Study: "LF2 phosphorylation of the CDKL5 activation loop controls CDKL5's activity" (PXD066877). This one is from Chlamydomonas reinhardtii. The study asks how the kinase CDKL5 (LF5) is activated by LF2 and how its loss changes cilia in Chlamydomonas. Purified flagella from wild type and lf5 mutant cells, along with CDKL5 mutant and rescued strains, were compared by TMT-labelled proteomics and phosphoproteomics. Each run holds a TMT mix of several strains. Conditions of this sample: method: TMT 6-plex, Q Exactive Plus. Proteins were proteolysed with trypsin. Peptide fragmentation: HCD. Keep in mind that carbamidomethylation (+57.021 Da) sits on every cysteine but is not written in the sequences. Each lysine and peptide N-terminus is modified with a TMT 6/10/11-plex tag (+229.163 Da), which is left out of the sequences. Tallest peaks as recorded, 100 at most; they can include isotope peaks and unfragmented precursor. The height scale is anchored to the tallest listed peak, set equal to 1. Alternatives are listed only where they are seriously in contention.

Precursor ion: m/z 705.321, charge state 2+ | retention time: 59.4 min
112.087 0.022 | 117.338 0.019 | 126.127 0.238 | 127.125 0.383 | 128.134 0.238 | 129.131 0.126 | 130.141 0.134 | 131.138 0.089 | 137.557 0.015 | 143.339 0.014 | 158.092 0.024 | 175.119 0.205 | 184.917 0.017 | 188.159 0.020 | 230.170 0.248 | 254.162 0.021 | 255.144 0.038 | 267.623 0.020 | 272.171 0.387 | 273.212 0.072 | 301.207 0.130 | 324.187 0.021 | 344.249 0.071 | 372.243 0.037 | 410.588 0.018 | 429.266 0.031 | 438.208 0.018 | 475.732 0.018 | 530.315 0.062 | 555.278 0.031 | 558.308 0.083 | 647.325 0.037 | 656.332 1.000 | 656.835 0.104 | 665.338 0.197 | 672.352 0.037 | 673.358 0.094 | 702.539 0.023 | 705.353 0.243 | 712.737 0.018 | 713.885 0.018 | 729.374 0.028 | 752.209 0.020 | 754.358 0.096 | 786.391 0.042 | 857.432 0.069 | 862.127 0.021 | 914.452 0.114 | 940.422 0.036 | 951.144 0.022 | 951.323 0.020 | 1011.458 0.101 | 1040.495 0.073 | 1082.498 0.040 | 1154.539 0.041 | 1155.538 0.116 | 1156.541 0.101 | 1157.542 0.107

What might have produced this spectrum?
AAGEGGGGAGGS(ph)PR
Estimated confidence: 0.99
Lower-ranked matches: -

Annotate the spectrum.
112.087 is imm R-NH3; 126.127 is reporter ion; 127.125 is reporter ion; 128.134 is reporter ion; 129.131 is reporter ion; 130.141 is reporter ion; 131.138 is reporter ion; 158.092 is y1-NH3+; 175.119 is y1+; 230.170 is intact tag; 254.162 is y2-H2O+; 255.144 is y2-NH3+; 272.171 is y2+; 273.212 is a1+; 301.207 is b1+; 344.249 is a2+; 372.243 is b2+; 429.266 is b3+; 530.315 is a4+; 558.308 is b4+; 656.332 is p-H3PO4++; 656.835 is p-H3PO4++ isotope; 672.352 is b6+; 729.374 is b7+; 754.358 is y10-H3PO4+; 786.391 is b8+; 857.432 is b9+; 914.452 is b10+; 940.422 is y12-H3PO4+; 1011.458 is y13-H3PO4+; 1040.495 is b12-H3PO4+

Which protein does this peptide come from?
Uncharacterized protein (CHLRE_12g489550v5, A0A2K3D272), residues 905 to 918.